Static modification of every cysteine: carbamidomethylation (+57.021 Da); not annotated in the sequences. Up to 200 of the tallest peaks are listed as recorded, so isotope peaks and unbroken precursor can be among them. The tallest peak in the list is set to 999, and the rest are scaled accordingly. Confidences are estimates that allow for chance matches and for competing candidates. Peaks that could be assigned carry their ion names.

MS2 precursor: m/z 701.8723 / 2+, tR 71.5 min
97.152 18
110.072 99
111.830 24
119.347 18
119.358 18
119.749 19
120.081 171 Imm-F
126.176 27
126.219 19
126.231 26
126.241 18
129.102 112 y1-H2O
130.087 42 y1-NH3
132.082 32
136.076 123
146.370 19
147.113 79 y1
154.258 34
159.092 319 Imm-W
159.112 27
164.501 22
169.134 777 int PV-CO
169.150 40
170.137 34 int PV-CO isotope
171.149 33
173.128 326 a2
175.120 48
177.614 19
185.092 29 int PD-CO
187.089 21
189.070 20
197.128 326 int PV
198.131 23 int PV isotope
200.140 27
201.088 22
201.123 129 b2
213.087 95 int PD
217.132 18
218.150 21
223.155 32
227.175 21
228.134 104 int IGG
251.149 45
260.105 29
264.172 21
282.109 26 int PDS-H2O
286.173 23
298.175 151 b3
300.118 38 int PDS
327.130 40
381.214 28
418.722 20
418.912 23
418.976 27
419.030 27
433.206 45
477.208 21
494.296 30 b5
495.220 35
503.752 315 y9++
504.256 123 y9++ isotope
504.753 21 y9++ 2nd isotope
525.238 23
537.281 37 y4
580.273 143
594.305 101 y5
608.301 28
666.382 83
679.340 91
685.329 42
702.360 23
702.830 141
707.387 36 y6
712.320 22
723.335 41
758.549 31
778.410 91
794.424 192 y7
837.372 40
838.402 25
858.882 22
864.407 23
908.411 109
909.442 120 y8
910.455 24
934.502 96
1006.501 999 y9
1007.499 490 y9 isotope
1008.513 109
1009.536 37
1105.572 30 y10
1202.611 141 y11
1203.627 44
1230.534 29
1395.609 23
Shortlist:
* SLPVPDSIGGWFK (prob. 99%)
Mods: none
Molecular formula: C67H99N15O18
Matched intensity: 68%
Protein's organism: Drosophila melanogaster
Neutral mass: 1401.730 Da
Stretches of unproven order: S1-L2, G10-F12

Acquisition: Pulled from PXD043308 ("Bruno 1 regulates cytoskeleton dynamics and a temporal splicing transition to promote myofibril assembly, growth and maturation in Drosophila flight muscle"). Sample from Drosophila melanogaster. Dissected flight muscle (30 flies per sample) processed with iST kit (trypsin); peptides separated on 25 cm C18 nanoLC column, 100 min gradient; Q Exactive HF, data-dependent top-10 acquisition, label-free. Experimental condition: material: flight muscle. The proteins were cleaved with trypsin. Which instrument and fragmentation? Q Exactive HF and HCD.